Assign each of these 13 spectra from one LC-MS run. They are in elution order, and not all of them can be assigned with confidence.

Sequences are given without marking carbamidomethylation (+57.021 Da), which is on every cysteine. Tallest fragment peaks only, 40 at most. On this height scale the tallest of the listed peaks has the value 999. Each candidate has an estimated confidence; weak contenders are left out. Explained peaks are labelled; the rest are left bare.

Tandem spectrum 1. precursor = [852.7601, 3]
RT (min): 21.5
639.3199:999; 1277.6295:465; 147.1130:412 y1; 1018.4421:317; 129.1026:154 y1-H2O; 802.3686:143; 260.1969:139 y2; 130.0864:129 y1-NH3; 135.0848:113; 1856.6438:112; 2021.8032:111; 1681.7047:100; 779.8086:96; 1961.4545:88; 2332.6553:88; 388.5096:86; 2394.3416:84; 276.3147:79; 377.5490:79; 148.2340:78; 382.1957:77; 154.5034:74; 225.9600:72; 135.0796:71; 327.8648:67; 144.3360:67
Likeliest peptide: KADCPIAWANLM[Oxidation]LFDYKDQLK (prob. 35%)

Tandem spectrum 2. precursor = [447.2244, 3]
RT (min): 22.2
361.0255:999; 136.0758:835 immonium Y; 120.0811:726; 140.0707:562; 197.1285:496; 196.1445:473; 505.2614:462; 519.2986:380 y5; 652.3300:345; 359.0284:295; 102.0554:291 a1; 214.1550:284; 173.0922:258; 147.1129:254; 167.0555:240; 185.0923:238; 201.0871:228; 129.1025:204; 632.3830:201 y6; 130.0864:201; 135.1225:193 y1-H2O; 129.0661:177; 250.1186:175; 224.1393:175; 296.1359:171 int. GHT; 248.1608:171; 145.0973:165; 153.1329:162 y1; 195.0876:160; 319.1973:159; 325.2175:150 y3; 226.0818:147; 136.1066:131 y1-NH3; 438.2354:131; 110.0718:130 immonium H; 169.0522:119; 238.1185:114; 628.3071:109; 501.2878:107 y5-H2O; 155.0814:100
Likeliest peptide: ETAENYLGHTAK[Label:13C(6)] (prob. 85%)
Formula: C51[13C]6H88N16O21 | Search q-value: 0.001

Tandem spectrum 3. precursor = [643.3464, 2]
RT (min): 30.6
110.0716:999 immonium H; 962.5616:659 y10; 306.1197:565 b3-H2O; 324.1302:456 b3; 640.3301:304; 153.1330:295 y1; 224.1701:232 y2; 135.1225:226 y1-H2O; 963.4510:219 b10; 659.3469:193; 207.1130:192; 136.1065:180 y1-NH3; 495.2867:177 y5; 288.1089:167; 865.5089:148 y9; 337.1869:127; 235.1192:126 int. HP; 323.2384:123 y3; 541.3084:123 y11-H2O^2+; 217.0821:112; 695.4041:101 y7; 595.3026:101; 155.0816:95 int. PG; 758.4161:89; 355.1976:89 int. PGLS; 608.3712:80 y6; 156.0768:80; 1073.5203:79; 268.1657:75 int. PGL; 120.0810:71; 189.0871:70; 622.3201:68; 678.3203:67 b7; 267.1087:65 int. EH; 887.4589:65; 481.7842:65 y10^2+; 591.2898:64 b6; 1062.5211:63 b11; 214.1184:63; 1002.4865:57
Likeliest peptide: GEHPGLSIGDVAK[Label:13C(6)] (prob. 99%)
Formula: C49[13C]6H90N16O19 | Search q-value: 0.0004

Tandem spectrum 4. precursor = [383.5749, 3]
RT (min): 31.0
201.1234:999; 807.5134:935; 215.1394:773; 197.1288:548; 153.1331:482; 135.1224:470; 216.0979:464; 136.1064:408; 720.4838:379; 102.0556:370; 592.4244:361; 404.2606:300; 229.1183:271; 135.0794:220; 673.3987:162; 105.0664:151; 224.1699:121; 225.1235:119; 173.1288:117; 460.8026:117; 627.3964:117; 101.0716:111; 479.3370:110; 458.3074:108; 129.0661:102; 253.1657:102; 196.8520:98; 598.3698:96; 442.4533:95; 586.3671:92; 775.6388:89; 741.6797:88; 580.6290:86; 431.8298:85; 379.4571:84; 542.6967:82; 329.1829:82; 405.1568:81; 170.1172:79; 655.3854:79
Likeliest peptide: unidentified

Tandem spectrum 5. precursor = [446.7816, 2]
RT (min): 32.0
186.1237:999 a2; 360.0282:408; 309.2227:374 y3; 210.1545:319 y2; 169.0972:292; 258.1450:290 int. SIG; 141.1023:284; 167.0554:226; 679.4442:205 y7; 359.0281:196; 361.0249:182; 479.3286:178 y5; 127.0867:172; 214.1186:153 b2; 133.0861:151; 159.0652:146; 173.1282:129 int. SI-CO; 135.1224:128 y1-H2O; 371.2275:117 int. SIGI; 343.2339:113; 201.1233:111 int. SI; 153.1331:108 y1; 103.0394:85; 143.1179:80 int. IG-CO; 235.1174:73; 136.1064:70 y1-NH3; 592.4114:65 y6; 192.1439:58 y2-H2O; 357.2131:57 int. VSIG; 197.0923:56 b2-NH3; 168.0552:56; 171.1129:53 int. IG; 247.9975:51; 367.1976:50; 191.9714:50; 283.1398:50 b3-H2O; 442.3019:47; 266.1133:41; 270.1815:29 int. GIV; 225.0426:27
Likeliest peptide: NVSIGIVGK[Label:13C(6)] (prob. 99%)
Formula: C33[13C]6H71N11O12 | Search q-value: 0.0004

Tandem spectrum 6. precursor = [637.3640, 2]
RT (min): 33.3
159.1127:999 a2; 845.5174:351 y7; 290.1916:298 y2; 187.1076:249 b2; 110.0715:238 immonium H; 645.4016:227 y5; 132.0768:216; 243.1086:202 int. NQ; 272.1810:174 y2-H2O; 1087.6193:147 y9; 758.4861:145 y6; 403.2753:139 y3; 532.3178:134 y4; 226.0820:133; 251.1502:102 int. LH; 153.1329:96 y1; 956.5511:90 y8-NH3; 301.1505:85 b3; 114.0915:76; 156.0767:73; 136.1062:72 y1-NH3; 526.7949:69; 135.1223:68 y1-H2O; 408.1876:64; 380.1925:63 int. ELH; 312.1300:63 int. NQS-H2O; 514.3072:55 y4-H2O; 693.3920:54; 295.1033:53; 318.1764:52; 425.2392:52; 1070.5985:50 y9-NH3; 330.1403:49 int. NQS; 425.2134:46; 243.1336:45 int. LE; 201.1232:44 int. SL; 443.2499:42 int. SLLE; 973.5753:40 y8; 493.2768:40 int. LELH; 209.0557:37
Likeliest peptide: SVNQSLLELHK[Label:13C(6)] (prob. 99%)
Formula: C49[13C]6H94N16O18 | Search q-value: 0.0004

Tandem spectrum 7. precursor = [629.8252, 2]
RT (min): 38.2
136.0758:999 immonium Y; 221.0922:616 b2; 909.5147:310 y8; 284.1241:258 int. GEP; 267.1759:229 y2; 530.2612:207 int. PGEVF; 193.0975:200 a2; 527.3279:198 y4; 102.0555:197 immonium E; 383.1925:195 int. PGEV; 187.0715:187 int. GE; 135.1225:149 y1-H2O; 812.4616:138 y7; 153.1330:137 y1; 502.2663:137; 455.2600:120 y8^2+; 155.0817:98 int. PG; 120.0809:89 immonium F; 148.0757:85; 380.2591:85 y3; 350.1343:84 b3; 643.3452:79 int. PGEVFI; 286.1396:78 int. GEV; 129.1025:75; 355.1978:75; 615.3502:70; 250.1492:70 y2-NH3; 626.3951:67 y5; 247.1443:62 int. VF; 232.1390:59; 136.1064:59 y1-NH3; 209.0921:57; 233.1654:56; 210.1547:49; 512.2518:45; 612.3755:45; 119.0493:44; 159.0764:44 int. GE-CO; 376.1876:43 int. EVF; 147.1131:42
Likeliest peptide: YGEPGEVFINK[Label:13C(6)] (prob. 99%)
Formula: C52[13C]6H85N13O18 | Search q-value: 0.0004

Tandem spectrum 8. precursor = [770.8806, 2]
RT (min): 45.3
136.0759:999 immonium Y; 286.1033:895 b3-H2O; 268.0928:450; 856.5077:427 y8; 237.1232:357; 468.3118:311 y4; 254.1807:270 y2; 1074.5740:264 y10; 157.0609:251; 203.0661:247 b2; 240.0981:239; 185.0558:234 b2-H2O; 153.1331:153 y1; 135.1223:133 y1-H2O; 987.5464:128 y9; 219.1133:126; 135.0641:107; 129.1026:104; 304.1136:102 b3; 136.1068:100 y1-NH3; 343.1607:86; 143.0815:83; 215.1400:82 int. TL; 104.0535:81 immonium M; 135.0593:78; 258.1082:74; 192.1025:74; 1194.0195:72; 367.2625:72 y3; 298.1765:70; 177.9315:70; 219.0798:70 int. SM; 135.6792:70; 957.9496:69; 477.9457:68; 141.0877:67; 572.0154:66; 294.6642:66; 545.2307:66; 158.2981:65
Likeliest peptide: DSTYSMSSTLTLTK[Label:13C(6)] (prob. 99%)
Formula: C58[13C]6H107N15O26S | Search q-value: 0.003

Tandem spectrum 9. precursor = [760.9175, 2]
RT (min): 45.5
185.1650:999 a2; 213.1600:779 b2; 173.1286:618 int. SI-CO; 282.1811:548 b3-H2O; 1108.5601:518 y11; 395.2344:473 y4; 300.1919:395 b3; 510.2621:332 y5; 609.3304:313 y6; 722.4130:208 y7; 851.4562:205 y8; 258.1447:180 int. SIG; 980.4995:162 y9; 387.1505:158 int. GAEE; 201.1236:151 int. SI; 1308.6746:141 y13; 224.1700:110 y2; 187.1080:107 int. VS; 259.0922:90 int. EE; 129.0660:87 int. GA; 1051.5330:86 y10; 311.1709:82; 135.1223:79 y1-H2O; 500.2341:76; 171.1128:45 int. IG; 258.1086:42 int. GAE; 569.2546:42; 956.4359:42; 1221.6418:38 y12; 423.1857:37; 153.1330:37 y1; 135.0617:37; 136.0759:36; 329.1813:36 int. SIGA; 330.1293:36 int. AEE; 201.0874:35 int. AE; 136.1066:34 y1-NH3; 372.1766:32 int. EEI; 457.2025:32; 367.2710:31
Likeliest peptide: LVSIGAEEIVDGNAK[Label:13C(6)] (prob. 99%)
Formula: C59[13C]6H111N17O24 | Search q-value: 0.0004

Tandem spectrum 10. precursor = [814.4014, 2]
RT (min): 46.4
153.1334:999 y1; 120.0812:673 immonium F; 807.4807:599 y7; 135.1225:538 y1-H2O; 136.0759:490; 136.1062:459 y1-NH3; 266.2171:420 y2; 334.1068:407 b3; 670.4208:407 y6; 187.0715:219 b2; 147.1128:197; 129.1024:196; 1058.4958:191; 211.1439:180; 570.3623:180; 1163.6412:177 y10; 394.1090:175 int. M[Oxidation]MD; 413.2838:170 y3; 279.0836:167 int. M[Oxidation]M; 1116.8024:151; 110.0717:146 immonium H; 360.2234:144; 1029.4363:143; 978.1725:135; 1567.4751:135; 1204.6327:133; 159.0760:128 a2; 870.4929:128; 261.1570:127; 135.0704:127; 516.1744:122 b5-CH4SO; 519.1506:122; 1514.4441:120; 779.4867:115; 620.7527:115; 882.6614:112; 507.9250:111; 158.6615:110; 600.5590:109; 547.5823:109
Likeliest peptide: GEM[Oxidation]MDLQHGSLFLK[Label:13C(6)] (prob. 90%) / GEMM[Oxidation]DLQHGSLFLK[Label:13C(6)] (prob. 5%)
Formula: C64[13C]6H112N18O22S2 | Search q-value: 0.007

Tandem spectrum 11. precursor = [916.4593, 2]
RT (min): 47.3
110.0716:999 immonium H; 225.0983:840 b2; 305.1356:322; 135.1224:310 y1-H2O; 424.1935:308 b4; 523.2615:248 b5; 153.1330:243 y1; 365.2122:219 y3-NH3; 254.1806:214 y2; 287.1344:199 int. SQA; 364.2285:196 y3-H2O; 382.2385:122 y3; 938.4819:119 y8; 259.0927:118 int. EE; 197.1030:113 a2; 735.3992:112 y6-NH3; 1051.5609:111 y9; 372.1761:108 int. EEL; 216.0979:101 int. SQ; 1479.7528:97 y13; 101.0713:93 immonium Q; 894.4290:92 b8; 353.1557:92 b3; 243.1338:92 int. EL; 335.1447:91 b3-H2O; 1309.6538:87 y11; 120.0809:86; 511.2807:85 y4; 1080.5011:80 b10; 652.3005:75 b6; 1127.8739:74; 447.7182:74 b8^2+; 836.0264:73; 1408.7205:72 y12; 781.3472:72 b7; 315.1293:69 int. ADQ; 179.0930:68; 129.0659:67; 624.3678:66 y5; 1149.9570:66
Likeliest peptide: HSQAVEELADQLEQTK[Label:13C(6)] (prob. 99%)
Formula: C70[13C]6H124N22O30 | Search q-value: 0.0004

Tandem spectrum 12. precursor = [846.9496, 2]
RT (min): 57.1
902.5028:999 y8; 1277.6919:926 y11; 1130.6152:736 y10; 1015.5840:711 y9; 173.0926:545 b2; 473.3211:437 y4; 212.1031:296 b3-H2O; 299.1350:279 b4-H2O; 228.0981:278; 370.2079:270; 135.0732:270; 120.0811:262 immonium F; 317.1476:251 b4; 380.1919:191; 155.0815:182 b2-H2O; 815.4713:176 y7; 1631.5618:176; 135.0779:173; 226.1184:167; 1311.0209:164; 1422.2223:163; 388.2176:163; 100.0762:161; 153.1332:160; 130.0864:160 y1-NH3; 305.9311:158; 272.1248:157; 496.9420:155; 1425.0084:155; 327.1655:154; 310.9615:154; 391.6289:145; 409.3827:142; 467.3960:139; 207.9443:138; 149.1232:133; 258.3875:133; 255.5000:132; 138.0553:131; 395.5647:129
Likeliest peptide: ATGSVFDISNLDRLGK (prob. 99%)
Formula: C73H121N21O25 | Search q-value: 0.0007

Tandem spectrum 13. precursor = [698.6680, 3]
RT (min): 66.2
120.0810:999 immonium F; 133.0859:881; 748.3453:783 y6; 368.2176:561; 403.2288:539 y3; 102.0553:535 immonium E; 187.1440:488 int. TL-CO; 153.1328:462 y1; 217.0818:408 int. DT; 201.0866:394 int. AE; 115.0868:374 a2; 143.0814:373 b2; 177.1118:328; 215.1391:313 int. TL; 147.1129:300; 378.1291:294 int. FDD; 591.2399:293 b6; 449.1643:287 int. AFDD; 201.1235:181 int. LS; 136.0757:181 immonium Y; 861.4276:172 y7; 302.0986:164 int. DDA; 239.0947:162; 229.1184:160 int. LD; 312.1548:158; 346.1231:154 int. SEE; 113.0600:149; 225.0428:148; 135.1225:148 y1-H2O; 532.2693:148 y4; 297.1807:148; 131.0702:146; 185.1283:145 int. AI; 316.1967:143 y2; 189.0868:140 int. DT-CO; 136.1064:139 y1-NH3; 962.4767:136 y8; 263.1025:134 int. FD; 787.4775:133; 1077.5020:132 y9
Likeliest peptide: AAFDDAIAELDTLSEESYK[Label:13C(6)] (prob. 99%)
Formula: C85[13C]6H138N20O36 | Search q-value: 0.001

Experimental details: The biological material was derived from Mus musculus. Experimental condition: treatment: germ-free. The proteins underwent trypsin digestion. Which fragmentation method? HCD.